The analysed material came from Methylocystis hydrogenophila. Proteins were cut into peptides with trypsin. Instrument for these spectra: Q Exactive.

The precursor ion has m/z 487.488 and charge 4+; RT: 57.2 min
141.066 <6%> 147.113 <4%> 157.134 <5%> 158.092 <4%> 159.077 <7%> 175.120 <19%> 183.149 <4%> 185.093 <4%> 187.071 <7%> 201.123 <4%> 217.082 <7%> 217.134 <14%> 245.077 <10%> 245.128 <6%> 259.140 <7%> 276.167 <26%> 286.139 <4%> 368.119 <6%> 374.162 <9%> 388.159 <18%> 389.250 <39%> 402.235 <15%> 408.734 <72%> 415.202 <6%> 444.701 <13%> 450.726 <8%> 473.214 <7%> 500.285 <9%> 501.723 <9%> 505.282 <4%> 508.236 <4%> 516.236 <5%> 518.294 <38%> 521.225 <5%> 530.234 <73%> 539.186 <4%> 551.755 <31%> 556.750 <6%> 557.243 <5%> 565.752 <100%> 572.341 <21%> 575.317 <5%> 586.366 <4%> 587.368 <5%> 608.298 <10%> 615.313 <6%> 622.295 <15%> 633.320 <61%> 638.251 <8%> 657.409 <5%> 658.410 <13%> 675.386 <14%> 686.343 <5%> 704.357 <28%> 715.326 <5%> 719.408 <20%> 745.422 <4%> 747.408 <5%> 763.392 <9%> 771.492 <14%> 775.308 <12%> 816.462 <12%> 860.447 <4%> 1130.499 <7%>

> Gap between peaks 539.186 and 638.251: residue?
The gap amounts to 99.065; the matching residue is valine (V) at residue mass 99.068.

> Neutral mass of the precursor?
First m/z − 1.00728, then × 4: 1945.923 Da.

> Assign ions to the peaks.
175.120 is y1, 276.167 is y2, 389.250 is y3, 518.294 is y4, 633.320 is y5, 704.357 is y6, 368.119 is b3, 539.186 is b5, 638.251 is b6, 775.308 is b7, 388.159 is b7(2+), 444.701 is b8(2+), 473.214 is b9(2+), 501.723 is b10(2+), 530.234 is b11(2+), 1130.499 is b12, 565.752 is b12(2+), 622.295 is b13(2+), 415.202 is b13(3+), 715.326 is b15(2+), 158.092 is y1-NH3, 259.140 is y2-NH3, 500.285 is y4-H2O, 615.313 is y5-H2O, 686.343 is y6-H2O, 521.225 is b11-H2O(2+), 556.750 is b12-H2O(2+), 557.243 is b12-NH3(2+), 159.077 is int(AD-CO), 187.071 is int(AD), 217.082 is int(DE-CO), 245.077 is int(DE)

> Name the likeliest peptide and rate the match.
  DDHGNVHLGGGALADELTR | very high

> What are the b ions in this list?
b3, b5, b6, b7, b8, b9, b10, b11, b12, b13 and b15.